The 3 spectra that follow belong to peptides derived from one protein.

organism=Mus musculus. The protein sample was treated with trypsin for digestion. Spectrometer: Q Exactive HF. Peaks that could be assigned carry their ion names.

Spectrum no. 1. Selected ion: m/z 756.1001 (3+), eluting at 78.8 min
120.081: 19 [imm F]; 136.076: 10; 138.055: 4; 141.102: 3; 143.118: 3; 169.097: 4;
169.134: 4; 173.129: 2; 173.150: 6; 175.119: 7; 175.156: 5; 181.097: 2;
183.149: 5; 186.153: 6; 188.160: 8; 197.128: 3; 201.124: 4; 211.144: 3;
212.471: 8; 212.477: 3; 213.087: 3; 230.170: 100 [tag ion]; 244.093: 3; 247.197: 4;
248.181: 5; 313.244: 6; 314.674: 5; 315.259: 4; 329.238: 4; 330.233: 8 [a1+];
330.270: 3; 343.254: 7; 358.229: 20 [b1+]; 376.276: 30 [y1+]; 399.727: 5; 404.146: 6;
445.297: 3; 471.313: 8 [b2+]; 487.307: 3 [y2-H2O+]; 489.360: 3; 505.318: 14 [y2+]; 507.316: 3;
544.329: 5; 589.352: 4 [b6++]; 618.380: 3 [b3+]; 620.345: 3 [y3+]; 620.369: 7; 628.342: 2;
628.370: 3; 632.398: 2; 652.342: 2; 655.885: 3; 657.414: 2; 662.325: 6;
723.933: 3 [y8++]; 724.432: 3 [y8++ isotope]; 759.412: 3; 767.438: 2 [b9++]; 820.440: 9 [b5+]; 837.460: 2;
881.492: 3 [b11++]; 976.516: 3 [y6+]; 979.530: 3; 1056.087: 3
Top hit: [TMT6plex]-QLFSDK[TMT6plex]LNEIN[Deamidated]EK[TMT6plex]
ID confidence: 99%

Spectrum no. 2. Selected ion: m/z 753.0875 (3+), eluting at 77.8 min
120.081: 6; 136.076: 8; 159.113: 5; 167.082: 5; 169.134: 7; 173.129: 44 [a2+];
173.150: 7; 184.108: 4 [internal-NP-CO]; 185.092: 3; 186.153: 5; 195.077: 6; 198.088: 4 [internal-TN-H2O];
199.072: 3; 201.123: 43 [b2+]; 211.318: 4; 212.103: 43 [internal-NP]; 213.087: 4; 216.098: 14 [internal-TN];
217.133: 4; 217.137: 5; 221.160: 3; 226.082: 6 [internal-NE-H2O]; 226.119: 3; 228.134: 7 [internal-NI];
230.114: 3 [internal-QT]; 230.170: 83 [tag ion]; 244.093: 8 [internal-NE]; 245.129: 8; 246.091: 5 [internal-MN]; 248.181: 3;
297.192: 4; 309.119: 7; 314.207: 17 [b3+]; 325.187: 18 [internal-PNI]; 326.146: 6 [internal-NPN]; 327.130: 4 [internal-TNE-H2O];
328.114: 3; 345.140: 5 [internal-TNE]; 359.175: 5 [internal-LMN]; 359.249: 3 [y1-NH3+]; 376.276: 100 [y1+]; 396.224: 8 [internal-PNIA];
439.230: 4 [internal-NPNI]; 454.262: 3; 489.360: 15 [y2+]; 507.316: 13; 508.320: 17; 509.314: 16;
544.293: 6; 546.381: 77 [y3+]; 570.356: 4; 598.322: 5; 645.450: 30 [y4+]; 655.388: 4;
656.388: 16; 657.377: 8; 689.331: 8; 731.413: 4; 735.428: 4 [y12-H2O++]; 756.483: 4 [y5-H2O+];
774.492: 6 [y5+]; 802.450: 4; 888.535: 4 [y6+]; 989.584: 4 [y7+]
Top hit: TVLMNPNIASVQTNEVGLK[TMT6plex]
ID confidence: 99%

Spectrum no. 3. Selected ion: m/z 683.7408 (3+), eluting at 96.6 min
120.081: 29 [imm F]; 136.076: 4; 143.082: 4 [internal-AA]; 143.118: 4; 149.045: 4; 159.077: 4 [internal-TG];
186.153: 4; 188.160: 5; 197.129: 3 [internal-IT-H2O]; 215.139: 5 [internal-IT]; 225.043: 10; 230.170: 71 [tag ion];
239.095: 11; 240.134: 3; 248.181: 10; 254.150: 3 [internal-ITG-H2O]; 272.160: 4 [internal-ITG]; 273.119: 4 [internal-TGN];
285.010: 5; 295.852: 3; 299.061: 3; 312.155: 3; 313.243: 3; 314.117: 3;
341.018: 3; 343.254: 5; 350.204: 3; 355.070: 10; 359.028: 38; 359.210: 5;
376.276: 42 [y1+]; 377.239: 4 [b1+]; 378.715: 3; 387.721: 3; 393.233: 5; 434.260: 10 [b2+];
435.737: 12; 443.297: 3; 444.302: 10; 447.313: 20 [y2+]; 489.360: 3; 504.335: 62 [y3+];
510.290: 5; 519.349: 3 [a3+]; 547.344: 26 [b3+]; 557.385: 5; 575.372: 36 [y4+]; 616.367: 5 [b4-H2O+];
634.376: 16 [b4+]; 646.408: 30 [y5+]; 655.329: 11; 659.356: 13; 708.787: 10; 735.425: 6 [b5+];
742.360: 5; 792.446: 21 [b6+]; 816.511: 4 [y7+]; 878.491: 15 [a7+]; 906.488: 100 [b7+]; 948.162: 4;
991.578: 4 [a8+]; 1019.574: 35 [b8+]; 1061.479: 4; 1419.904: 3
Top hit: [TMT6plex]-FGISTGNIITGLAAGAK[TMT6plex]
ID confidence: 99%

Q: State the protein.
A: Carbamoyl-phosphate synthase [ammonia], mitochondrial (Cps1, Q8C196).

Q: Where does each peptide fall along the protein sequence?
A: FGISTGNIITGLAAGAK (291-307), TVLMNPNIASVQTNEVGLK (459-477), QLFSDKLNEINEK (548-560).

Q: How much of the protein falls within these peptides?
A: 49/1500 residues (3%).